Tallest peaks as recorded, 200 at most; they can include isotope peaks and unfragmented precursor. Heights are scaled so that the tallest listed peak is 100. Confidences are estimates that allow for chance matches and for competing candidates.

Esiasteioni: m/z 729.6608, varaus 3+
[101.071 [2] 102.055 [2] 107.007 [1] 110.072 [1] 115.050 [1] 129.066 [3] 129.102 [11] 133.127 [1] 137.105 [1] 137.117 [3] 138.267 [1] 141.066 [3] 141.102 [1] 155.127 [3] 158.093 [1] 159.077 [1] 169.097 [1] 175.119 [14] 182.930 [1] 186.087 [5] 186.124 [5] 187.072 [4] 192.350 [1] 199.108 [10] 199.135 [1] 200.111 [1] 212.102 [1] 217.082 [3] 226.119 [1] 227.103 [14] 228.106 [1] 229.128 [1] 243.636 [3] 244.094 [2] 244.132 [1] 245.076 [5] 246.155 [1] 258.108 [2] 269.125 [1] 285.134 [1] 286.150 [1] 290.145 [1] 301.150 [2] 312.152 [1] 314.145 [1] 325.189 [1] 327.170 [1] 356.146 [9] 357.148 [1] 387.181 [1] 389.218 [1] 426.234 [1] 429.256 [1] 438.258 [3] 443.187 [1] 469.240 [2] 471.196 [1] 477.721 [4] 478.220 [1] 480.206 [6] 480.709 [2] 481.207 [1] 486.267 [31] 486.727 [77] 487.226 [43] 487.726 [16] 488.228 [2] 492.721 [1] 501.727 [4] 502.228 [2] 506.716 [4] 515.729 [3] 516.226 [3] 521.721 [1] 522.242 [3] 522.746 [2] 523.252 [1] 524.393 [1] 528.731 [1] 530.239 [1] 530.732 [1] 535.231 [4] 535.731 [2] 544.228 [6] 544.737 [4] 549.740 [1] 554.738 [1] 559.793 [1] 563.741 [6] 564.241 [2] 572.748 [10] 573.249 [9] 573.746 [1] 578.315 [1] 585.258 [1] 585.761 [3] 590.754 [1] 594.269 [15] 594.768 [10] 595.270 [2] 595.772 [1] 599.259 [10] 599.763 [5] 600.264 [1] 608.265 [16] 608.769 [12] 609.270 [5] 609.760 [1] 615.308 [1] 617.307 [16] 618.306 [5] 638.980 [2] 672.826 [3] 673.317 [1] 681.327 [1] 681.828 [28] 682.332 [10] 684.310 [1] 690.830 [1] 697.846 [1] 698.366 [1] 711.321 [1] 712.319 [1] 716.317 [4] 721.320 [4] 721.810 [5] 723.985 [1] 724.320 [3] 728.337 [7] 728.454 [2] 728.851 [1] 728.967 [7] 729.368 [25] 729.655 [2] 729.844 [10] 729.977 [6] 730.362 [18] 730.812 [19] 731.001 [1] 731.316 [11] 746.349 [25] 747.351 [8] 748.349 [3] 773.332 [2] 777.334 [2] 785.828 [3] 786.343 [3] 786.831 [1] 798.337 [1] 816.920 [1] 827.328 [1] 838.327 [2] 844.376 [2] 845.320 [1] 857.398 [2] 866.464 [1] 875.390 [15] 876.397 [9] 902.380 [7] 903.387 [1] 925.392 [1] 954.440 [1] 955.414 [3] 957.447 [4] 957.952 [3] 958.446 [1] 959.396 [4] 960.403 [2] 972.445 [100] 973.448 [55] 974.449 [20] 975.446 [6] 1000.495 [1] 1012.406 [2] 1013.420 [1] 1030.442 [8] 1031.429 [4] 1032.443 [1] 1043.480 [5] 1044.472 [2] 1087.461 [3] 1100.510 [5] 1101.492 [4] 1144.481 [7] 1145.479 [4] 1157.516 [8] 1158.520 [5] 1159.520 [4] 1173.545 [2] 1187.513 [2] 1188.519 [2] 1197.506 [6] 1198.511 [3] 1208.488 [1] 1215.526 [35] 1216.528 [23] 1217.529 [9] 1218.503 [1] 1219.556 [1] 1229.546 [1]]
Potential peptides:
1) GKDKDGDGEGAGGAPEEMPVDR (99%)
Mods: none
Formula: C87H139N27O37S
Calculated monoisotopic mass: 2185.9546 Da
Error: +2.7 ppm
Matched intensity: 71%
Cleavages seen: 17 of 21
Taxon: Homo sapiens
Observed mass: 2185.961 Da
Peak labels:
- 101.071: internal-GA-CO
- 102.055: imm E
- 115.050: internal-GG
- 129.066: internal-GA
- 158.093: y1-NH3+
- 159.077: internal-GE-CO
- 169.097: b2-NH3+
- 175.119: y1+
- 186.087: internal-GAG
- 186.124: b2+
- 187.072: internal-GE
- 199.108: internal-PE-CO
- 200.111: internal-PE-CO isotope
- 226.119: internal-GAP
- 227.103: internal-PE
- 228.106: internal-PE isotope
- 243.636: y4++
- 244.094: internal-GEG
- 258.108: internal-EGA
- 290.145: y2+
- 301.150: b3+
- 356.146: internal-PEE
- 357.148: internal-PEE isotope
- 387.181: b8++
- 389.218: y3+
- 443.187: b9-NH3++
- 469.240: y4-NH3+
- 471.196: b10-H2O++
- 477.721: y8-H2O++
- 478.220: y8-H2O++ isotope
- 480.206: b10++
- 480.709: b10++ isotope
- 481.207: b10++ 2nd isotope
- 486.267: y4+
- 486.727: y8++
- 487.226: y8++ isotope
- 487.726: y8++ 2nd isotope
- 488.228: y8++ 3rd isotope
- 506.716: b11-H2O++
- 515.729: b11++
- 516.226: b11++ isotope
- 522.242: y9++
- 522.746: y9++ isotope
- 523.252: y9++ 2nd isotope
- 535.231: b12-H2O++
- 535.731: b12-H2O++ isotope
- 544.228: b12++
- 563.741: b13-H2O++
- 564.241: b13-H2O++ isotope
- 572.748: b13++
- 573.249: b13++ isotope
- 573.746: b13++ 2nd isotope
- 599.259: b14-H2O++
- 599.763: b14-H2O++ isotope
- 600.264: b14-H2O++ 2nd isotope
- 608.265: b14++
- 608.769: b14++ isotope
- 609.270: b14++ 2nd isotope
- 617.307: y5+
- 618.306: y5+ isotope
- 712.319: b16-H2O++
- 716.317: b7+
- 721.320: b16++
- 723.985: parent-NH3+++
- 724.320: parent-NH3+++ isotope
- 729.655: parent+++
- 746.349: y6+
- 747.351: y6+ isotope
- 748.349: y6+ 2nd isotope
- 773.332: b8+
- 785.828: b17++
- 875.390: y7+
- 876.397: y7+ isotope
- 902.380: b9+
- 903.387: b9+ isotope
- 954.440: y8-H2O+
- 955.414: y8-NH3+
- 959.396: b10+
- 960.403: b10+ isotope
- 972.445: y8+
- 973.448: y8+ isotope
- 974.449: y8+ 2nd isotope
- 975.446: y8+ 3rd isotope
- 1030.442: b11+
- 1043.480: y9+
- 1087.461: b12+
- 1100.510: y10+
- 1144.481: b13+
- 1145.479: b13+ isotope
- 1157.516: y11+
- 1158.520: y11+ isotope
- 1159.520: y11+ 2nd isotope
- 1197.506: b14-H2O+
- 1198.511: b14-H2O+ isotope
- 1215.526: b14+
- 1216.528: b14+ isotope
- 1217.529: b14+ 2nd isotope

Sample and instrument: The sample originates from Homo sapiens. Recorded for this sample: extract: whole proteome; method: triplex SILAC (light/medium/heavy), basic reversed-phase fractionation, Q Exactive; silac mix: light DMSO, medium lenalidomide 1 uM, heavy lenalidomide 10 uM; fraction: 04. Protein digestion was performed with trypsin. For these spectra the fragmentation method was HCD.